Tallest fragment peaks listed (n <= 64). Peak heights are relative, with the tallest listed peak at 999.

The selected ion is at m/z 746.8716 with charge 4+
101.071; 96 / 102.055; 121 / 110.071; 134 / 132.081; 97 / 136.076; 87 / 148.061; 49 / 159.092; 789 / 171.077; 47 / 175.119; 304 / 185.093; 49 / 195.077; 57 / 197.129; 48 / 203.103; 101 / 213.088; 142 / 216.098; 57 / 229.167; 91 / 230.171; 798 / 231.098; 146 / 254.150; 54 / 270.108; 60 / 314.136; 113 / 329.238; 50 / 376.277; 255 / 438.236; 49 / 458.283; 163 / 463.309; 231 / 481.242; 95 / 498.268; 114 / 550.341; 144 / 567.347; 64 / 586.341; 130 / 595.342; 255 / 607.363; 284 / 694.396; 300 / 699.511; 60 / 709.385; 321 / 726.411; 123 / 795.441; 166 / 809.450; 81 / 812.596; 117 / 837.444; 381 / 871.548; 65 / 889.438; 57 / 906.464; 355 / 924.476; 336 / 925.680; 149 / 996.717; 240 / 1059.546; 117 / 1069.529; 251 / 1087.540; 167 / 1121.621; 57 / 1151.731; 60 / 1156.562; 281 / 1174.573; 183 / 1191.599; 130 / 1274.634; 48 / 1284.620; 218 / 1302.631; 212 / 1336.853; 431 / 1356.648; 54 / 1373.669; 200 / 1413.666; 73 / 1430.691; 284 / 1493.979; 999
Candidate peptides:
1. [TMT6plex]-VEHNQSYSQAGITETEWTSGSSK[TMT6plex]: almost certain
Modified residues: a TMT 6/10/11-plex tag on the N-terminus and a TMT 6/10/11-plex tag on K23; Formula: C122[13C]8H200N32[15N]2O46; Calculated mass: 2983.4565 Da; Precursor error: +0.3 ppm; Explained intensity: 67%; Bonds covered: 17 of 22; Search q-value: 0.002; Species: Homo sapiens
Peak annotations:
101.07 Q immonium
102.06 E immonium
110.07 H immonium
136.08 Y immonium
159.09 W immonium
203.10 internal TE-28
213.09 internal TE-18
216.10 internal QS
230.17 cleaved tag
231.10 internal TE
329.24 b_1
376.28 y_1
458.28 b_2
463.31 y_2
550.34 y_3
567.35 a_3
595.34 b_3
607.36 y_4
694.40 y_5
709.39 b_4
795.44 y_6
809.45 a_5
837.44 b_5
906.46 b_6-18
924.48 b_6
1059.55 a_7
1069.53 b_7-18
1087.54 b_7
1156.56 b_8-18
1174.57 b_8
1274.63 a_9
1284.62 b_9-18
1302.63 b_9
1356.65 b_10-17
1373.67 b_10
1413.67 b_11-17
1430.69 b_11

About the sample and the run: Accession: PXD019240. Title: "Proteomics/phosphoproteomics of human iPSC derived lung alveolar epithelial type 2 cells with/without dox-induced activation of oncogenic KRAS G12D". The sample is from Homo sapiens. enzyme=trypsin. Instrument: Q Exactive HF-X. Charge deconvolution was applied to those fragments whose charge was readable.